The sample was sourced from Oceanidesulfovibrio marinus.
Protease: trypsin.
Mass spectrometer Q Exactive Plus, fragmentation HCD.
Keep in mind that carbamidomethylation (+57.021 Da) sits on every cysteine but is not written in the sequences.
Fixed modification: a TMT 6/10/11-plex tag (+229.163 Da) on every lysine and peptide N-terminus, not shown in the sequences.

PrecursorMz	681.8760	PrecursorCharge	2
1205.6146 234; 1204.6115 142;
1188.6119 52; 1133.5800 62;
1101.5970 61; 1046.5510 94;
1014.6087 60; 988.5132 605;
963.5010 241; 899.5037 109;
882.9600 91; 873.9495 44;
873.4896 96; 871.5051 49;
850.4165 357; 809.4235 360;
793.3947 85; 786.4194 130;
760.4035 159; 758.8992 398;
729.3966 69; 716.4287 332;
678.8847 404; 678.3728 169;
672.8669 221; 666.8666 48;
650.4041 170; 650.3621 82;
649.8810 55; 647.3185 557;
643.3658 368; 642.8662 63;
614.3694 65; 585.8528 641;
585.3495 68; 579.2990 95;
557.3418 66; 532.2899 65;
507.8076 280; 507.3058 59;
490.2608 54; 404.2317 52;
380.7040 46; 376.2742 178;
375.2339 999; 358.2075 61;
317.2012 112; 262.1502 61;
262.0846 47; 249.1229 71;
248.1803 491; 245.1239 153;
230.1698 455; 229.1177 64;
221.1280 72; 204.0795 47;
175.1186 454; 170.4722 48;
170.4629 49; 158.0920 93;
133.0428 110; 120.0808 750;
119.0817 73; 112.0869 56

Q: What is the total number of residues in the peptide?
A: Number of residues: 10.

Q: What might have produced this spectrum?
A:
1. SSQDILDLSR	99%

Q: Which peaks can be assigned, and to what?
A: 375.2339 [y3], 988.5132 [b7], 647.3185 [b4], 230.1698 [tag ion], 175.1186 [y1], 716.4287 [y6], 672.8669 [precursor-H2O²⁺], 760.4035 [b5], 245.1239 [y2-NH3], 317.2012 [b1], 873.4896 [b6], 1046.5510 [y9], 158.0920 [y1-NH3], 532.2899 [b3], 1101.5970 [b8], 262.1502 [y2], 358.2075 [y3-NH3], 112.0869 [Imm-R-NH3], 490.2608 [y4], 404.2317 [b2]

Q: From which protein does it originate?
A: endopeptidase La (E8L03_15900, A0ABX6NI45), residues 76 to 85 (not unique: other genes encoding it, 1).

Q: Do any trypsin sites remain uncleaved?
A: None present.

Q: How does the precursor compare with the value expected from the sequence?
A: The error is +1.5 ppm relative to the theoretical m/z of 681.8750.